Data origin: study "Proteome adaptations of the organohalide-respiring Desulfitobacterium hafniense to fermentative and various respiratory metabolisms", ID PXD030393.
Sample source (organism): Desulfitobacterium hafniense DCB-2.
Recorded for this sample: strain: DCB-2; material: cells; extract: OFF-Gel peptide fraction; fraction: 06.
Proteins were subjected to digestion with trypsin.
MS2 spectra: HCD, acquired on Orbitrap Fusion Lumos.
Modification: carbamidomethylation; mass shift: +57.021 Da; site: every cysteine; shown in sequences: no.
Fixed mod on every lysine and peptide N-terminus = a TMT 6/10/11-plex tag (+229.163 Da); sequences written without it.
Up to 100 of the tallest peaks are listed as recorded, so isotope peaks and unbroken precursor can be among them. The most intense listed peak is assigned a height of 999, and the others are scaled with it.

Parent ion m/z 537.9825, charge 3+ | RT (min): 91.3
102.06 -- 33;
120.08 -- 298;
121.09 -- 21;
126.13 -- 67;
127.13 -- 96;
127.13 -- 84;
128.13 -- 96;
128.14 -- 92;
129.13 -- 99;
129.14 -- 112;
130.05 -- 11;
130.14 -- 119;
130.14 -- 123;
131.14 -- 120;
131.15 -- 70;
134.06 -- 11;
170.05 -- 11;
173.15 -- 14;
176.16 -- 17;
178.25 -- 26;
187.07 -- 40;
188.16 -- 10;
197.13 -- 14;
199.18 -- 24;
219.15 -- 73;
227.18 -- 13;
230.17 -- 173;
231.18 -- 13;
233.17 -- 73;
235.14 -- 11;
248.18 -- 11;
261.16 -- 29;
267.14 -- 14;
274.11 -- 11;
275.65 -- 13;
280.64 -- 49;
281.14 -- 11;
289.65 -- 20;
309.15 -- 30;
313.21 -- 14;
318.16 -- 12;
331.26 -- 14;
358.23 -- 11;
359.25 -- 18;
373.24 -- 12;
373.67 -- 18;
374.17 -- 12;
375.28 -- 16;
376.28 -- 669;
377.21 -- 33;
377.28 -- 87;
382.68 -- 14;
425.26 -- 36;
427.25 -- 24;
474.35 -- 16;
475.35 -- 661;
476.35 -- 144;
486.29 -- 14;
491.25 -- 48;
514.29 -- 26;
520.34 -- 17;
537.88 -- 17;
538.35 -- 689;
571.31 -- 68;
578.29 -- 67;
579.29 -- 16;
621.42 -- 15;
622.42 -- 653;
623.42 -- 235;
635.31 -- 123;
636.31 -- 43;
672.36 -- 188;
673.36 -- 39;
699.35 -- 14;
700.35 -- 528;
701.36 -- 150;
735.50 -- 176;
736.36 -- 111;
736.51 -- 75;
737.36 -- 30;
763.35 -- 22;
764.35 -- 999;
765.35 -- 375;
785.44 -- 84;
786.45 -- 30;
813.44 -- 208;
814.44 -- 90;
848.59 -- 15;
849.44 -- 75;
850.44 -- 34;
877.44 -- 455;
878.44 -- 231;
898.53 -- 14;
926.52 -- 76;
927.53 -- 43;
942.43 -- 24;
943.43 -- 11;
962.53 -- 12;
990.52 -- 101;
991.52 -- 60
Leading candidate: M[Oxidation]NSGEILFVK
Conf.: 99%
PTMs: oxidation on M1
Elemental formula: C67[13C]8H124N14[15N]2O20S
Calculated monoisotopic mass: 1610.9108 Da
Share of listed intensity explained: 83%
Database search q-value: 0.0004
Organism: Desulfitobacterium hafniense
Neutral mass: 1610.926 Da
Interpreted peaks: 376.28: y(1) +K; 475.35: y(2) +V; 622.42: y(3) +F; 735.50: y(4) +L; 848.59: y(5) +I; 377.21: b(1) +M[Oxidation]; 491.25: b(2) +N; 578.29: b(3) +S; 635.31: b(4) +G; 764.35: b(5) +E; 877.44: b(6) +I; 990.52: b(7) +L; 359.25: y(1)-NH3; 427.25: b(2)-CH4SO; 514.29: b(3)-CH4SO; 571.31: b(4)-CH4SO; 700.35: b(5)-CH4SO; 813.44: b(6)-CH4SO; 926.52: b(7)-CH4SO; 736.36: a(5); 849.44: a(6); 962.53: a(7); 187.07: int GE; 199.18: int IL-CO; 227.18: int IL; 233.17: int LF-CO; 261.16: int LF; 274.11: int SGE; 102.06: E immonium; 120.08: F immonium; 230.17: intact tag; 126.13: reporter ion; 127.13: reporter ion; 127.13: reporter ion; 128.13: reporter ion; 128.14: reporter ion; 129.13: reporter ion; 129.14: reporter ion; 130.14: reporter ion; 130.14: reporter ion; 131.14: reporter ion; 131.15: reporter ion; 121.09: F immonium isotope; 231.18: intact tag isotope; 377.28: y(1) isotope; 476.35: y(2) isotope; 579.29: b(3) isotope; 623.42: y(3) isotope; 636.31: b(4) isotope; 701.36: b(5)-CH4SO isotope; 736.51: y(4) isotope; 737.36: a(5) isotope; 765.35: b(5) isotope; 814.44: b(6)-CH4SO isotope; 850.44: a(6) isotope; 878.44: b(6) isotope; 927.53: b(7)-CH4SO isotope; 991.52: b(7) isotope